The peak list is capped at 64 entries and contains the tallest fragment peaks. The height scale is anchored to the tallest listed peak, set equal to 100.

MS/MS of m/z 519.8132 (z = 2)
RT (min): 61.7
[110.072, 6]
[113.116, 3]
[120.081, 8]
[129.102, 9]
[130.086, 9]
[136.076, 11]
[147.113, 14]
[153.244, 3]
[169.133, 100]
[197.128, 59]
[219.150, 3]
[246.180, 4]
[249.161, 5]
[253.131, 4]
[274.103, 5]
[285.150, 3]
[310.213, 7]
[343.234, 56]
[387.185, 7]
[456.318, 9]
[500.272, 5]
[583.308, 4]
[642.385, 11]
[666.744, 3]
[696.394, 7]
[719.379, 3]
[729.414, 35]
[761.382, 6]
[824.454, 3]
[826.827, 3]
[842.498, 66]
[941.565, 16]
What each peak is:
m/z 169.13: a2
m/z 842.50: y8
m/z 197.13: b2
m/z 343.23: y3
m/z 729.41: y7
m/z 941.57: y9
m/z 147.11: y1
m/z 642.39: y6
m/z 129.10: y1-18
m/z 130.09: y1-17
m/z 456.32: y4
m/z 696.39: b7
m/z 387.19: internal LSGE
m/z 310.21: b3
m/z 274.10: internal SGE
m/z 583.31: b6
m/z 246.18: y2
Possible identities:
1) PVLSGEIPVK (high)
PTMs: none
Mass error: -0.2 ppm
Explained intensity: 86%
Cleavages seen: 8 of 9
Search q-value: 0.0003
Protein: MPN domain-containing protein (RvY_06975-1, A0A1D1V0S3)
Position in protein: 2-11
Taxon: Ramazzottius varieornatus
Measured neutral mass: 1037.612 Da
Residues the ladder does not order: G5-E6

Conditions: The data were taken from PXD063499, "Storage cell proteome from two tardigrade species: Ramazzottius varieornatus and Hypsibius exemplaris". The study's record names Ramazzottius varieornatus and Hypsibius exemplaris. Experimental condition: material: storage cells; treatment: starved 48 h. Proteolytic enzyme: trypsin. Precursors were fragmented using HCD; instrument: Orbitrap Exploris 480.